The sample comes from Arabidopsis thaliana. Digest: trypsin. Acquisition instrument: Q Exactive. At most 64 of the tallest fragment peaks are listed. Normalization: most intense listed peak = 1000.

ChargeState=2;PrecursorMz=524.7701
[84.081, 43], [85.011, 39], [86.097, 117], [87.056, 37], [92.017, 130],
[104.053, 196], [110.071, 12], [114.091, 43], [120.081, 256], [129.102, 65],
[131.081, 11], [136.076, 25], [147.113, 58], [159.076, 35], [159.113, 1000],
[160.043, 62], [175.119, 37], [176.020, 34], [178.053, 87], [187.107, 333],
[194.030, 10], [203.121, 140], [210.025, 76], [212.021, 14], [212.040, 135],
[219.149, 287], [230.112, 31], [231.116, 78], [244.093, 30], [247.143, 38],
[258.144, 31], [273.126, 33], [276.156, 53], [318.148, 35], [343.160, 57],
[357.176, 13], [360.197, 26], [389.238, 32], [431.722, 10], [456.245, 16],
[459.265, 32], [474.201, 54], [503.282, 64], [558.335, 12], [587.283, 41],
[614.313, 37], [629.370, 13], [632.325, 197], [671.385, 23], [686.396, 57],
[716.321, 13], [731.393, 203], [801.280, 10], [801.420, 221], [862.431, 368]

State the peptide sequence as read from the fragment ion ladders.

With m/z 524.7701 and charge 2+, the precursor has a neutral mass of 1047.526 Da.

We read the y series from the C-terminus, starting from water plus a proton (19.018):
y1 147.113: +128.095 = K
y2 276.156: +129.043 = E
y3 389.238: +113.082 = L/I
y4 503.282: +114.044 = N
y5 632.325: +129.043 = E
y6 731.393: +99.068 = V
y7 862.431: +131.038 = M
MH+ minus the last y ion: 186.10 = a gap consistent with S + V

The b-ion series, read from the N-terminus, with a start of 1.007 (one proton):
b2 187.107: +186.100 = a gap consistent with S + V
b3 318.148: +131.041 = M

Putting the steps together: (186.100 Da)MVENLEK. This is not a full sequence. L stands for leucine or isoleucine, which have the same mass.

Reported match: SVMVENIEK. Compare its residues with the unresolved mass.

SV accounts for the 186.100 gap (calc. 186.100).
Total: 1047.527 Da calculated, 1047.526 Da from the precursor.

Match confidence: 0.99
Labelled peaks:
84.081  immonium K-NH3
86.097  immonium L/I
87.056  immonium N
104.053  immonium M
129.102  y1-H2O
147.113  y1
159.113  a2
187.107  b2
203.121  internal VM-CO
231.116  internal VM
244.093  internal EN
258.144  y2-H2O
276.156  y2
318.148  b3
343.160  internal VEN
357.176  internal ENI
389.238  y3
431.722  y7++
456.245  internal VENI
474.201  internal MVEN
503.282  y4
614.313  y5-H2O
632.325  y5
731.393  y6
862.431  y7